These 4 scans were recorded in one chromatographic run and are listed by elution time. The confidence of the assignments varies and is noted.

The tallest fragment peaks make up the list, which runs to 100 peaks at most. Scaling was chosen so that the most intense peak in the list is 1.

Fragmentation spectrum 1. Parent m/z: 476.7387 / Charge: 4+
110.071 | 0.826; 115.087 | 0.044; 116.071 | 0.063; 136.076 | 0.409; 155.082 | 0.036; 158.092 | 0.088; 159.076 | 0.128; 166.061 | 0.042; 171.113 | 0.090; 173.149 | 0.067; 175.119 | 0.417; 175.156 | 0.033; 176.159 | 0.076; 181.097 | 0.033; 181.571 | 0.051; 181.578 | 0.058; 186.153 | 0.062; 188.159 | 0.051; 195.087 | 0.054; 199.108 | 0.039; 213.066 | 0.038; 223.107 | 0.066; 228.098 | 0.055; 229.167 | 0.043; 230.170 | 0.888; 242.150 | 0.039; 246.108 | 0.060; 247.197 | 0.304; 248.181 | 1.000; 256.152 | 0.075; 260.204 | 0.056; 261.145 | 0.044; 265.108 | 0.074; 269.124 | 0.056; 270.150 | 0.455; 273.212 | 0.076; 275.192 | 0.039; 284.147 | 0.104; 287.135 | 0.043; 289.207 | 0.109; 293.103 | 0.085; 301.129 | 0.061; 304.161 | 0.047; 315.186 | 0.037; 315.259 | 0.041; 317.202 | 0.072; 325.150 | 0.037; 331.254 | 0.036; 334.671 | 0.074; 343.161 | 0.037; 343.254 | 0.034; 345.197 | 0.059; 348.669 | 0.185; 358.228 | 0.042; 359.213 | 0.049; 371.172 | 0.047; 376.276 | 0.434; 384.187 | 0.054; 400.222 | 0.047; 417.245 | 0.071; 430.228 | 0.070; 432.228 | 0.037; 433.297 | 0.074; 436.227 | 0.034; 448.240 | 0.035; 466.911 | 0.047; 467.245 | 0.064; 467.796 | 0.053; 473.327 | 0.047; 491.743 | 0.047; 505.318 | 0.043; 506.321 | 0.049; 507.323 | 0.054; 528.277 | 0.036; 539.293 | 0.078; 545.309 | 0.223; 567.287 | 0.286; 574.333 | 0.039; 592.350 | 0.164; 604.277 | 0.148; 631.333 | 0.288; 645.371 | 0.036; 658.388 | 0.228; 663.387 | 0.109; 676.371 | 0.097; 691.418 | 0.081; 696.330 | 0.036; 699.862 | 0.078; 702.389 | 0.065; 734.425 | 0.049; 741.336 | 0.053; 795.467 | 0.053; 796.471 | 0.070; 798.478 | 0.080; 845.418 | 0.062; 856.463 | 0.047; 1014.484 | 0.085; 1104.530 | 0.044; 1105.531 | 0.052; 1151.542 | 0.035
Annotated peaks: -
Proposed peptide: not identified

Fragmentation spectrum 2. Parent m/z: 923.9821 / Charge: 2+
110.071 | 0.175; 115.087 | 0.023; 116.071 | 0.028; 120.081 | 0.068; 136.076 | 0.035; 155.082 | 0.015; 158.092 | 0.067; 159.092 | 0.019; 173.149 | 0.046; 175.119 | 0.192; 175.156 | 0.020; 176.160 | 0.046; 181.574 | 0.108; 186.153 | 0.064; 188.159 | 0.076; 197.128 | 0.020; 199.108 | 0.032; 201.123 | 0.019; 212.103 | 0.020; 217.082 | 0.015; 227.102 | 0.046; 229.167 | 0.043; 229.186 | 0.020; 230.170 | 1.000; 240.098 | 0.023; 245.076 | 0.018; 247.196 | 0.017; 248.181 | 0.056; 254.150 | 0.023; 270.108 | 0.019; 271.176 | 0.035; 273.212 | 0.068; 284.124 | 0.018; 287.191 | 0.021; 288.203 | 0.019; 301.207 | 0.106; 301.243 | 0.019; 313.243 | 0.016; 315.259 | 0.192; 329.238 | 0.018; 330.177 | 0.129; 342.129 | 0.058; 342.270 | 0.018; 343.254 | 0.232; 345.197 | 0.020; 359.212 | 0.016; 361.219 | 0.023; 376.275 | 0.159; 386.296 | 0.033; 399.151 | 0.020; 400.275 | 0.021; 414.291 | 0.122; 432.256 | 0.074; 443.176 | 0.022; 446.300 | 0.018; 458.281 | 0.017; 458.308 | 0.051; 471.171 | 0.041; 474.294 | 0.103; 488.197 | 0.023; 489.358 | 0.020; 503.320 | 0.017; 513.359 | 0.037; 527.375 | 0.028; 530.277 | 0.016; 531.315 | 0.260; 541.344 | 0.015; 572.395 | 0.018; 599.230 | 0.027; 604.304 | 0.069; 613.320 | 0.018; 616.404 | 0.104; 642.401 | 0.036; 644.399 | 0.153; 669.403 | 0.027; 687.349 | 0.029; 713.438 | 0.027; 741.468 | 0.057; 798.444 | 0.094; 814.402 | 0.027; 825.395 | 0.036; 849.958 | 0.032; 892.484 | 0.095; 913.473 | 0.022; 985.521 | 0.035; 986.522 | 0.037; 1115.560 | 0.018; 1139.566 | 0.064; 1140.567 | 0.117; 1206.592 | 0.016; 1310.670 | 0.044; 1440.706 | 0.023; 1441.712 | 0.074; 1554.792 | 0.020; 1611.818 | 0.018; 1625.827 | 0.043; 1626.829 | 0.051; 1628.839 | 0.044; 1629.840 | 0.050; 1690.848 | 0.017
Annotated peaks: 175.119 = y1, 288.203 = y2, 458.308 = y4, 343.254 = b1, 474.294 = b2, 531.315 = b3, 644.399 = b4, 985.521 = b7, 158.092 = y1-NH3, 271.176 = y2-NH3, 541.344 = y5-CH4SO, 669.403 = y6-CH4SO, 798.444 = y7-CH4SO, 913.473 = y8-CH4SO, 1139.566 = y10-CH4SO, 1440.706 = y13-CH4SO, 315.259 = a1, 446.300 = a2, 503.320 = a3, 616.404 = a4, 342.129 = internal PED, 471.171 = internal PEDE, 599.230 = internal PEDEQ, 230.170 = intact tag, 986.522 = b7+i
Proposed peptide: [+229.1629]-IMGIPEDEQM[+15.9949]GLLR (medium, 80%)

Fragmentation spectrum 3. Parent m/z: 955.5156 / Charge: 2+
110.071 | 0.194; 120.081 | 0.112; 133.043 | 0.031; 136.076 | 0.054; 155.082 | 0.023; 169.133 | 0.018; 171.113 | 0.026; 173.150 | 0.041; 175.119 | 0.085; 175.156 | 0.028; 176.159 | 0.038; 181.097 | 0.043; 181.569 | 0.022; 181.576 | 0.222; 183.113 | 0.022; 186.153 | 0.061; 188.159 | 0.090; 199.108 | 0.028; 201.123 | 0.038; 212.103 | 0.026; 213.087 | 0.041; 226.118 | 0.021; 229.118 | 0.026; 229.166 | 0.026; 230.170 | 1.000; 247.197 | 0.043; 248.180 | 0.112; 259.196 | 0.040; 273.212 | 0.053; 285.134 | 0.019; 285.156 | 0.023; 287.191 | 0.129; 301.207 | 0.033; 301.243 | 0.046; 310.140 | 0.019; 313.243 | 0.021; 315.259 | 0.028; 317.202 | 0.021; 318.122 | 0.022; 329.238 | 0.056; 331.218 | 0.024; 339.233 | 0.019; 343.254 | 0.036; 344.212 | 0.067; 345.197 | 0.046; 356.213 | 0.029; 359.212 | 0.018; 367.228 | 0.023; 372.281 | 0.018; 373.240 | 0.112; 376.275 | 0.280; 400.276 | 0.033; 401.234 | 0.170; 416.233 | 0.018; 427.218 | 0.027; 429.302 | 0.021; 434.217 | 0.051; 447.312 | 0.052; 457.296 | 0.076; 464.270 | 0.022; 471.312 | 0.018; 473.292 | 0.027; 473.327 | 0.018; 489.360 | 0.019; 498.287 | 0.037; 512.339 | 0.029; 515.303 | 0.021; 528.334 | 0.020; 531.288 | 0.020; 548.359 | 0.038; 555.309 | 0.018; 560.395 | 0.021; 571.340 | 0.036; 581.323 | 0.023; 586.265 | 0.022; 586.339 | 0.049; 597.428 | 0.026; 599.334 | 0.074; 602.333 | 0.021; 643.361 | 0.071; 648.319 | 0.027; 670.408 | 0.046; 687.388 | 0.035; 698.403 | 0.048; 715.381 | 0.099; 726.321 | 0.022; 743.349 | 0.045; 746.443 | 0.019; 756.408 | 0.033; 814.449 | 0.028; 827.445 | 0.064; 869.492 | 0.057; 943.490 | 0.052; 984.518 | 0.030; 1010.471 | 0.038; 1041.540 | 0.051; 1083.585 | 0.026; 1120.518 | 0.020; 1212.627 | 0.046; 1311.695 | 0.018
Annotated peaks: -
Proposed peptide: unassigned

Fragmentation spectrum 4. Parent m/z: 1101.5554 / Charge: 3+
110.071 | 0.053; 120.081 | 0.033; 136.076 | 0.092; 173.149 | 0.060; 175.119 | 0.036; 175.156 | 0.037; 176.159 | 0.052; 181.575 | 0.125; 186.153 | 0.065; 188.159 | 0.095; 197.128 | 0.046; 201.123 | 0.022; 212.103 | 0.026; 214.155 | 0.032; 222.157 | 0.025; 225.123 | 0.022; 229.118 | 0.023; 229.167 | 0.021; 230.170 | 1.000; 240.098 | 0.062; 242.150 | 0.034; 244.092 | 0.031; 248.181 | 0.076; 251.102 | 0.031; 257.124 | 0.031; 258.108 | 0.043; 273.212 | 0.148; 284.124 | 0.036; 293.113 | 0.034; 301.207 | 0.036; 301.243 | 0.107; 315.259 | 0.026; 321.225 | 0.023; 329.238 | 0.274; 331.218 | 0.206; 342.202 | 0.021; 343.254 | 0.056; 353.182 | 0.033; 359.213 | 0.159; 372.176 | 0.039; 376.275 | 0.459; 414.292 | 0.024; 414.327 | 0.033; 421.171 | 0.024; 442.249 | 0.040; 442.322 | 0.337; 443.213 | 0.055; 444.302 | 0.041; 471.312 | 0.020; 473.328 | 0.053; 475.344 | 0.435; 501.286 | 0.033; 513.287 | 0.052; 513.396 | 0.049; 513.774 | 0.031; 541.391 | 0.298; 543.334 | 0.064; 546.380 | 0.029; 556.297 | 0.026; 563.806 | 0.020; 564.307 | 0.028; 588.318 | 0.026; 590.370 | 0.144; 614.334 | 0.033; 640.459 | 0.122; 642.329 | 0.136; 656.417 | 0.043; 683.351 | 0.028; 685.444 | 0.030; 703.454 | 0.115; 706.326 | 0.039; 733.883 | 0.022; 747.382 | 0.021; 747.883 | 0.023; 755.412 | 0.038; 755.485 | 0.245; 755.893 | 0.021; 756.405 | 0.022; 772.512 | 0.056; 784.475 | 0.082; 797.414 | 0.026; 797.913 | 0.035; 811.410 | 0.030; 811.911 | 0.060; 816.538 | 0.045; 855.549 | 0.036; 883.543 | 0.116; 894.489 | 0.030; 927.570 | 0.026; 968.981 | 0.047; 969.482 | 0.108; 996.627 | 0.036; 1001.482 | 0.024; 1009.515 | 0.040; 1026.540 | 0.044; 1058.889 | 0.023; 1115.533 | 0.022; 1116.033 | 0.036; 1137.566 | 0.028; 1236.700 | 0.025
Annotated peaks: -
Proposed peptide: no peptide assigned
Seems to contain ions of: [+229.1629]-EM[+15.9949]AEIRDQM[+15.9949]QQQLSDYEQLLDVK[+229.1629] (3+), giving 376.275 = y1, 475.344 = y2, 590.370 = y3, 703.454 = y4, 706.326 = b4, 816.538 = y5, 1236.700 = y8

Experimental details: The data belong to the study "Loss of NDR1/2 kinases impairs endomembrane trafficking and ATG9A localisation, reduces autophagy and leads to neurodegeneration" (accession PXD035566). Taxon: Mus musculus. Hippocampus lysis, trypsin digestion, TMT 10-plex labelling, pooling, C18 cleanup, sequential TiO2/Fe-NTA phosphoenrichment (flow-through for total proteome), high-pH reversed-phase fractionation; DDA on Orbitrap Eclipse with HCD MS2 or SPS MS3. The sample: strain: C57BL/6J background; material: hippocampus; time: postnatal day 20; extract: total proteome (phospho-enrichment flow-through), high-pH reversed-phase fraction; tmt mix: 5 control and 5 Ndr1/2 double knockout hippocampi; fraction: high-pH fraction 4. The digesting enzyme was trypsin. Run on Orbitrap Eclipse, fragmented with HCD.